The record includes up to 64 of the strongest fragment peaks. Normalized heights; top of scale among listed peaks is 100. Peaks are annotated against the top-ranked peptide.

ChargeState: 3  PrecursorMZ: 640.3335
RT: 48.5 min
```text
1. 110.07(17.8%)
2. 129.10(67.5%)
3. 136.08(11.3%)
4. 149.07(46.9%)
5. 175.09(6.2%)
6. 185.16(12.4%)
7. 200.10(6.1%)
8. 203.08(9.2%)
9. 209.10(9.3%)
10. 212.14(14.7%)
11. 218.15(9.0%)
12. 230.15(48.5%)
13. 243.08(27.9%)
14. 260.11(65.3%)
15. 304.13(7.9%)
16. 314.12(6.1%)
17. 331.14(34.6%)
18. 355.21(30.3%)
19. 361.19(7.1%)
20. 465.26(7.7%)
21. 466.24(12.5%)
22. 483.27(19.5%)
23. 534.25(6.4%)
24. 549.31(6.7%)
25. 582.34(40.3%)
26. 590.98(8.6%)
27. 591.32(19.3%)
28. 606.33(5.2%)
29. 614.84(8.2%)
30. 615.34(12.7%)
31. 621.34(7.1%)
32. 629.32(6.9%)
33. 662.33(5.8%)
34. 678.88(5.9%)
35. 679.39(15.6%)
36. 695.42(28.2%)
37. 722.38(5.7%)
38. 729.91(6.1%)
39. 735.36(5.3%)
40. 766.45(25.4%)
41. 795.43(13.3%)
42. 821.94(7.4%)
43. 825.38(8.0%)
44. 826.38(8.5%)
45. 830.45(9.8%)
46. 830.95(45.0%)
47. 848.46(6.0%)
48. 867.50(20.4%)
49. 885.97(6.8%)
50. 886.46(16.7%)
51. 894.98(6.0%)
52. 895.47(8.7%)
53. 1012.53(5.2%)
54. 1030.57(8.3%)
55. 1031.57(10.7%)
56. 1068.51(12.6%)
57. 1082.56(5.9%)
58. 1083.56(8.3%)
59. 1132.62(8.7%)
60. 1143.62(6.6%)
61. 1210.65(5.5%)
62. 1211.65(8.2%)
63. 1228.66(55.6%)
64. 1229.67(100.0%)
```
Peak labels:
* 218.15 = y2
* 355.21 = y3
* 483.27 = y4
* 582.34 = y5
* 695.42 = y6
* 766.45 = y7
* 867.50 = y8
* 1030.57 = y9
* 1228.66 = y11
* 614.84 = y11^2+
* 678.88 = y12^2+
* 830.45 = y15^2+
* 260.11 = b2
* 331.14 = b3
* 129.10 = y1-H2O
* 465.26 = y4-H2O
* 466.24 = y4-NH3
* 1210.65 = y11-H2O
* 606.33 = y11-NH3^2+
* 885.97 = y16-NH3^2+
* 243.08 = b2-NH3
* 314.12 = b3-NH3
* 175.09 = internal AM-CO
* 200.10 = internal QA
* 203.08 = internal AM
* 209.10 = internal HA
* 212.14 = internal TK-H2O
* 230.15 = internal TK
* 304.13 = internal AMT
* 361.19 = internal MTK
* 534.25 = internal PTYTA
* 110.07 = Imm-H
* 136.08 = Imm-Y
* 1031.57 = y9 M+1
* 1211.65 = y11-H2O M+1
Possible identities:
* MQAMTKPTYTAIVQHAK, 0.99
Molecular formula: C84H139N23O24S2
Precursor error: -0.9 ppm
Backbone bonds with an ion: 12 of 16
Measured neutral mass: 1917.979 Da
Order not fixed by the main ion series: M1-Q2, M4-T5, P7-T8, A16-K17

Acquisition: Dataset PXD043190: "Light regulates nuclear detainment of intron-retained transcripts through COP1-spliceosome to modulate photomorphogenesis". The sample analysed here came from Arabidopsis thaliana. Sample conditions: genotype: DCS3 overexpression (HA tag); treatment: immunoprecipitation bait DCS3 (HA tag). The protease here was trypsin. These are HCD spectra acquired on Orbitrap Fusion.